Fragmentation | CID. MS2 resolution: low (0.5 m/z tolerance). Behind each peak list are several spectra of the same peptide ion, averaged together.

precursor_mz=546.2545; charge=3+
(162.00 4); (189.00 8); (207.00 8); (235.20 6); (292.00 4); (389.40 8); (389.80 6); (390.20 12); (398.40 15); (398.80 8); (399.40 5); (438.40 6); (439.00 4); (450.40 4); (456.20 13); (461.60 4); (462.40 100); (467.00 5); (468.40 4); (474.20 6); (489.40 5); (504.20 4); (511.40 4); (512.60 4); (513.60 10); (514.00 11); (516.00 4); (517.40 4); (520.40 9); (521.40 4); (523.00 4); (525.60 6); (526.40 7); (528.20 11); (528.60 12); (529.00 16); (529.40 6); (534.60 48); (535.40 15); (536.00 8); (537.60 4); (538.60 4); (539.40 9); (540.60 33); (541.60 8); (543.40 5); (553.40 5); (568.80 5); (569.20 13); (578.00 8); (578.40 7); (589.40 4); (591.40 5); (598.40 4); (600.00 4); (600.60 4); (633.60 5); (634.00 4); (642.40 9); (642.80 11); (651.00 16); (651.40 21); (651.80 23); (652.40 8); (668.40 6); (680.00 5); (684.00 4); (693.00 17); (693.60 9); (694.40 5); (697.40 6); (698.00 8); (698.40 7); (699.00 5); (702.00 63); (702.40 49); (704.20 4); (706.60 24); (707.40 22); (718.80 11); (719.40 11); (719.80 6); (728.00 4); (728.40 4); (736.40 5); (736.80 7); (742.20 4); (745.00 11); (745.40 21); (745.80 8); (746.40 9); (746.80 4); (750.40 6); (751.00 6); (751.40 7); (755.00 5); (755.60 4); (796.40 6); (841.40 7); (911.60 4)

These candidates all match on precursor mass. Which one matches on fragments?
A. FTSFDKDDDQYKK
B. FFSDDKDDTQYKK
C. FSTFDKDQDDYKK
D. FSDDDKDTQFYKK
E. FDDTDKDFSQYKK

C = FSTFDKDQDDYKK.

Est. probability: 99%
Annotation: 462.40 (y11-H2O^3), 702.00 (y11^2), 540.60 (precursor-H2O^3), 651.80 (y10^2), 745.40 (y12^2), 693.00 (y11-H2O^2), 456.20 (y7^2), 642.40 (y10-H2O^2), 520.40 (y8^2), 841.40 (b7), 668.40 (y5), 796.40 (y6), 235.20 (b2), 438.40 (y3), 553.40 (y4), 598.40 (b5)